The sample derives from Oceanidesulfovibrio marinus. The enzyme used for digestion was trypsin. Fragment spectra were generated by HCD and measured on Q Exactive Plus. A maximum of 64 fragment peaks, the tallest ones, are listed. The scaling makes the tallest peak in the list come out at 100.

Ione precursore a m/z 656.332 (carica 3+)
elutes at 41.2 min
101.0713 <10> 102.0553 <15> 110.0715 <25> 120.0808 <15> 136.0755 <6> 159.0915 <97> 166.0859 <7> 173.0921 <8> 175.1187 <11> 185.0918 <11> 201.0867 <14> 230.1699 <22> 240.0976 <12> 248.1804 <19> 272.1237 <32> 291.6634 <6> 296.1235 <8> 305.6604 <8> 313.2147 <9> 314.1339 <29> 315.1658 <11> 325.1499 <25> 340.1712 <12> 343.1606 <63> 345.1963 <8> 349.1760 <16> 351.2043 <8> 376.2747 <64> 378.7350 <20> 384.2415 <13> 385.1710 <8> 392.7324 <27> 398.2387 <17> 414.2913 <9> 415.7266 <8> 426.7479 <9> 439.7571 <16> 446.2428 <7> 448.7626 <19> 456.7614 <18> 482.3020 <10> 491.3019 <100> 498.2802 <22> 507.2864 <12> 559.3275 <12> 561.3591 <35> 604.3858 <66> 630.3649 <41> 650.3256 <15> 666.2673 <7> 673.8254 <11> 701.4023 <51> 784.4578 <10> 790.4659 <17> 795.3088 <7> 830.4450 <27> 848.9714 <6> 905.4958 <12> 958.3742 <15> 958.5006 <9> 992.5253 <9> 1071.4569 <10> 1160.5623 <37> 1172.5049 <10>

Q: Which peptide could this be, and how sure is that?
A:
  [TMT6plex]-ALFPHTLYEMC[Carbamidomethyl]AER | firm

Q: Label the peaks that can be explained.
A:
102.0553 → E immonium
110.0715 → H immonium
120.0808 → F immonium
136.0755 → Y immonium
175.1187 → y1
230.1699 → tag ion
398.2387 → b5++
414.2913 → b2
439.7571 → b6-H2O++
448.7626 → b6++
561.3591 → b3
650.3256 → p-H2O+++
666.2673 → y5
795.3088 → y6
958.3742 → y7
1071.4569 → y8
1172.5049 → y9

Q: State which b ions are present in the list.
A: b2, b3, b5 and b6.

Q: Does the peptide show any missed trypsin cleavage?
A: No.

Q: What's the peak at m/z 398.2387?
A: The signal at m/z 398.2387 is annotated b5++: the first 5 residues (ALFPH), charge 2+.